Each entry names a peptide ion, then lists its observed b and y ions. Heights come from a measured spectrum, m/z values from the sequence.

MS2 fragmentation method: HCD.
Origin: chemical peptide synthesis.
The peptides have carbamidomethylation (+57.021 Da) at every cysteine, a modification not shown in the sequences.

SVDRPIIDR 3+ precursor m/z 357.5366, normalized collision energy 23
  668.373 = 1% <b6>
  613.367 = 3% <y5>
  516.314 = 1% <y4>
  492.285 = 14% <y8(2+)>
  458.236 = 1% <b4>
  442.751 = 100% <y7(2+)>
  403.230 = 3% <y3>
  385.238 = 10% <y6(2+)>
  307.187 = 1% <y5(2+)>
  290.146 = 1% <y2>
  278.148 = 1% <b5(2+)>
  229.622 = 1% <b4(2+)>
  187.108 = 5% <b2>
  175.119 = 4% <y1>

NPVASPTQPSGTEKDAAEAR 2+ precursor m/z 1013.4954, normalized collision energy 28
  1715.819 = 11% <y17>
  1644.782 = 16% <y16>
  1557.750 = 46% <y15>
  1509.718 = 7% <b15>
  1460.698 = 2% <y14>
  1359.650 = 4% <y13>
  1231.591 = 100% <y12>
  1134.539 = 2% <y11>
  1047.506 = 4% <y10>
  956.474 = 45% <y19(2+)>
  907.948 = 30% <y18(2+)>
  858.413 = 32% <y17(2+)>
  822.895 = 56% <y16(2+)>
  795.400 = 33% <b8>
  779.379 = 67% <y15(2+)>
  760.395 = 7% <y7>
  667.341 = 8% <b7>
  632.300 = 8% <y6>
  517.273 = 29% <y5>
  469.241 = 54% <b5>
  382.208 = 44% <b4>
  375.199 = 6% <y3>
  311.171 = 41% <b3>
  246.156 = 17% <y2>
  212.103 = 16% <b2>
  175.119 = 4% <y1>

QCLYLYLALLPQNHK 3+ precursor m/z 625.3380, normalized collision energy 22
  1138.597 = 7% <b9>
  1025.512 = 16% <b8>
  954.475 = 3% <b7>
  920.531 = 12% <y8>
  873.474 = 6% <y14(2+)>
  849.494 = 16% <y7>
  841.391 = 13% <b6>
  793.459 = 45% <y13(2+)>
  736.917 = 82% <y12(2+)>
  736.410 = 20% <y6>
  678.328 = 3% <b5>
  655.385 = 51% <y11(2+)>
  623.326 = 100% <y5>
  598.843 = 43% <y10(2+)>
  526.273 = 2% <y4>
  517.311 = 11% <y9(2+)>
  460.769 = 9% <y8(2+)>
  425.251 = 6% <y7(2+)>
  368.709 = 7% <y6(2+)>
  312.167 = 12% <y5(2+)>
  289.096 = 7% <b2>
  147.113 = 2% <y1>